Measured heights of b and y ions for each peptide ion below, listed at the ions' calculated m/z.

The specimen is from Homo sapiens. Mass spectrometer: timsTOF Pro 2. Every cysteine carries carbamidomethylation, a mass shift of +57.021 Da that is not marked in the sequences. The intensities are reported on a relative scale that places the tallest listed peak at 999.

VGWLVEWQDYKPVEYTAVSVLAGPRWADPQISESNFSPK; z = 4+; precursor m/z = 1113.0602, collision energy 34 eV
456.261 640 b_4+
555.329 233 b_5+
617.309 999 y_11++
679.341 364 y_6+
702.851 271 b_11++
808.384 320 y_7+
895.416 527 y_8+
929.958 543 y_16++
958.469 538 y_17++
993.987 445 y_18++
997.488 320 b_16++
998.509 288 b_8+
1033.007 755 b_17++
1050.529 684 y_19++
1113.536 114 b_9+
1126.057 456 b_19++
1143.579 434 y_21++
1175.591 233 b_20++
1193.114 380 y_22++
1232.133 413 b_21++
1233.611 396 y_11+
1267.652 353 b_22++
1296.163 576 b_23++
1523.269 375 y_28++

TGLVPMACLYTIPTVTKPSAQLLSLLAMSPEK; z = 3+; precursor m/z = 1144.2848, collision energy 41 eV
272.160 401 b_3+
371.229 617 b_4+
373.208 808 y_3+
460.240 681 y_4+
670.359 477 b_7+
792.937 57 y_15++
830.390 516 b_8+
943.474 999 b_9+
1056.093 496 y_20++
1106.537 445 b_10+
1163.159 846 y_22++
1201.686 426 y_11+
1207.585 496 b_11+
1328.726 623 b_25++
1381.248 490 y_25++
1518.770 439 b_14+
1530.813 675 y_28++

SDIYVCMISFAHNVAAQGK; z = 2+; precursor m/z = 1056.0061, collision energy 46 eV
316.150 862 b_3+
332.193 295 y_3+
403.230 398 y_4+
474.267 531 y_5+
479.214 848 b_4+
573.336 609 y_6+
578.282 999 b_5+
687.378 503 y_7+
738.313 485 b_6+
824.437 626 y_8+
869.353 355 b_7+
895.474 369 y_9+
982.437 872 b_8+
1042.543 468 y_10+
1069.469 208 b_9+
1129.575 703 y_11+
1216.538 176 b_10+
1242.659 158 y_12+
1287.575 348 b_11+
1373.699 155 y_13+
1424.634 148 b_12+
1533.730 243 y_14+
1538.677 289 b_13+
1632.798 197 y_15+

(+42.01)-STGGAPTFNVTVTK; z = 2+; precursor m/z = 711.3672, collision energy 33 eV
345.140 215 b_4+
347.229 291 y_3+
416.178 176 b_5+
448.277 237 y_4+
513.230 253 b_6+
547.345 154 y_5+
661.388 48 y_6+
808.456 157 y_7+
875.389 215 b_9+
909.504 266 y_8+
1006.557 999 y_9+
1077.594 150 y_10+
1134.615 317 y_11+
1191.637 218 y_12+

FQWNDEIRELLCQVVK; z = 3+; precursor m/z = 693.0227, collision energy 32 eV
276.134 631 b_2+
345.250 406 y_3+
462.214 47 b_3+
473.308 254 y_4+
545.259 999 b_8++
572.829 309 y_9++
576.257 529 b_4+
609.781 334 b_9++
629.371 487 y_10++
746.423 423 y_6+
751.406 245 y_12++
808.427 436 y_13++
820.326 453 b_6+
901.467 483 y_14++
965.496 440 y_15++
965.978 525 b_15++
988.550 186 y_8+
1218.554 224 b_9+
1331.638 275 b_10+